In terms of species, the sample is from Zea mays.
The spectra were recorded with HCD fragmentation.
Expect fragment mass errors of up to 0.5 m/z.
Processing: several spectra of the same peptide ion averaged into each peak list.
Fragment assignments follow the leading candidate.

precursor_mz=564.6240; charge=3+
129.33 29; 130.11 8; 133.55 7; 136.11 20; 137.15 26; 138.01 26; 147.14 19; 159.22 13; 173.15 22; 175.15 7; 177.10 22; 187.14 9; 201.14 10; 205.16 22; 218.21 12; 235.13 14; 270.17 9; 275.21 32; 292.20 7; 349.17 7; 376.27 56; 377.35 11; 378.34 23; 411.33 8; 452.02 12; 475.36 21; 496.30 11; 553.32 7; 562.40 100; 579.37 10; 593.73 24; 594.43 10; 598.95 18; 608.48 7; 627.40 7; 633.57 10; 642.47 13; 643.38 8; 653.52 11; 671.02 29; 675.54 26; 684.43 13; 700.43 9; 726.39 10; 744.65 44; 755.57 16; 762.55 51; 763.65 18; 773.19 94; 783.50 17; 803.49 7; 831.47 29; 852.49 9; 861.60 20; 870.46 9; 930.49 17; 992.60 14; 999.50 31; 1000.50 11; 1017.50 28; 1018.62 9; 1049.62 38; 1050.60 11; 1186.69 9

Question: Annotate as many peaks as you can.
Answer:
562.40,y(6)
773.19,y(16)++
376.27,y(4)
762.55,y(8)
744.65,y(15)++
1049.62,y(11)
275.21,y(3)
999.50,b(10)-H2O
831.47,b(8)
671.02,y(14)++
1017.50,b(10)
675.54,y(7)
593.73,y(12)++
205.16,b(2)
475.36,y(5)
861.60,y(9)
147.14,y(1)
763.65,y(8) iso1
930.49,b(9)
992.60,y(10)
642.47,y(13)++
218.21,y(2)
1050.60,y(11) iso1
1000.50,b(10)-H2O iso1
377.35,y(4) iso1
633.57,y(13)-H2O++
201.14,y(2)-NH3
700.43,b(7)
187.14,b(2)-H2O
1018.62,b(10) iso1
1186.69,y(12)
643.38,b(6)

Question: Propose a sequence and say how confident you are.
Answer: FGFGPHGMVSISVTGAK
Conf.: secure, 99%

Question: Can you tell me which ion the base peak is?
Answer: The identity of the m/z 562.40 peak is y(6): the last 6 residues (SVTGAK), charge 1+.

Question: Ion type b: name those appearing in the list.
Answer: b2, b6, b7, b8, b9 and b10.

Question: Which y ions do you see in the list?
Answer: y1, y2, y3, y4, y5, y6, y7, y8, y9, y10, y11, y12, y13, y14, y15 and y16.